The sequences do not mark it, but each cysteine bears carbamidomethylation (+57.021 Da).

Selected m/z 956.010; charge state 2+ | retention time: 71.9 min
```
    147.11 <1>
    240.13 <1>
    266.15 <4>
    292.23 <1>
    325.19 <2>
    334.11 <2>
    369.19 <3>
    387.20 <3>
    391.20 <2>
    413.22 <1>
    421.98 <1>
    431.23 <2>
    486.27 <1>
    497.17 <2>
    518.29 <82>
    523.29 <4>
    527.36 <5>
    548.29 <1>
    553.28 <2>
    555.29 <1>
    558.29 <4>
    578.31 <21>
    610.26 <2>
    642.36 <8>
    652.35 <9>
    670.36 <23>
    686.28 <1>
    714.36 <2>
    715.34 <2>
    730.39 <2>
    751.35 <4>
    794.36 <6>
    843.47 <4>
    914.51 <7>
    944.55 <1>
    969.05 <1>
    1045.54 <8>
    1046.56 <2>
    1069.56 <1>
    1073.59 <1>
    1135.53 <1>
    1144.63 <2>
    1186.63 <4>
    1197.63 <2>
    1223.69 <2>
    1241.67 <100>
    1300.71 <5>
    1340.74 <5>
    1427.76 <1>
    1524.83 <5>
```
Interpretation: [Gln->pyro-Glu]-QKFPSVPVMALTATANPR (near certain)
Modifications: cyclisation to pyroglutamate on the N-terminus; Elemental formula: C86H139N23O24S; Intensity explained: 54%; Protein match: RecQ-like DNA helicase BLM (BLM, P54132); Protein positions: 819-836; Measured neutral mass: 1910.005 Da
Assignments: b2 240.13; b3-18 369.19; b3 387.20; int FPSV 431.23; y10^2 523.29; b5-18 553.28; y5 558.29; a6 642.36; b6-18 652.35; b6 670.36; y7 730.39; y8 843.47; y9 914.51; y10 1045.54; y11 1144.63; y12 1241.67; y13 1340.74; y14 1427.76; y15 1524.83

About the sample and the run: The sample was taken from Homo sapiens. The sample: strain: U2OS; treatment: hydroxyurea; time: 2 h; extract: His10-SUMO-2 conjugate purification (denaturing). The digesting enzyme was trypsin. The fragments were produced by HCD.